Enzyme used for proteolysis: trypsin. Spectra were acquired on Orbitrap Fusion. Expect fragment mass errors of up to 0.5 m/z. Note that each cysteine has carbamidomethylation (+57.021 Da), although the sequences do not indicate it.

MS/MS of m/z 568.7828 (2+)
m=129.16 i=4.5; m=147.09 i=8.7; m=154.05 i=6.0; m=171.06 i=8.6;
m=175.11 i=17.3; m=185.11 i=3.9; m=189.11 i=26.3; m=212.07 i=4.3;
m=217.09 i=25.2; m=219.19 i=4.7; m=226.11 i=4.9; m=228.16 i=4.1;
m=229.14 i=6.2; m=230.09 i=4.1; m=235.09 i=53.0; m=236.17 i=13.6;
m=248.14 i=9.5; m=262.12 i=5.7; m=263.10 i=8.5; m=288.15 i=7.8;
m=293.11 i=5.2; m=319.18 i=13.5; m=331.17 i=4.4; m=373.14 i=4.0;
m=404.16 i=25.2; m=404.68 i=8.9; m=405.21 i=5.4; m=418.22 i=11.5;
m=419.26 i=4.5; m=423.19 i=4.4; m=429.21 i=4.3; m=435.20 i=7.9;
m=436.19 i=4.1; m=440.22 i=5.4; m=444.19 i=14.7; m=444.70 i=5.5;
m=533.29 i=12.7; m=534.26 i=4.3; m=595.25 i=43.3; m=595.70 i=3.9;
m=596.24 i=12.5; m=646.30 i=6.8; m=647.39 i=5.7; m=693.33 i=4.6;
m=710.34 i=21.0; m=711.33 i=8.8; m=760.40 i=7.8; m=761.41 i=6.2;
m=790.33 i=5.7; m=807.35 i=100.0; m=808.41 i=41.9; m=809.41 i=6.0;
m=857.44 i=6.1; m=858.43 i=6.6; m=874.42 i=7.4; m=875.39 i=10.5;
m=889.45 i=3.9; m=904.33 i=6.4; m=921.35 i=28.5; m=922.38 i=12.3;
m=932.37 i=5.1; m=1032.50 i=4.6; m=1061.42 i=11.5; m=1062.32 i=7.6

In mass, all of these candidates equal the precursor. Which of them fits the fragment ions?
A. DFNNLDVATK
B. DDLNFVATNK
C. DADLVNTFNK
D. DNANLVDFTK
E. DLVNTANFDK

The answer is A.

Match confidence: 99%
Fragment assignments:
  129.16 y1-H2O
  147.09 y1
  235.09 a2
  248.14 y2
  263.10 b2
  319.18 y3
  418.22 y4
  419.26 y4 M+1
  533.29 y5
  534.26 y5 M+1
  646.30 y6
  760.40 y7
  790.33 a7
  857.44 y8-NH3
  874.42 y8
  889.45 b8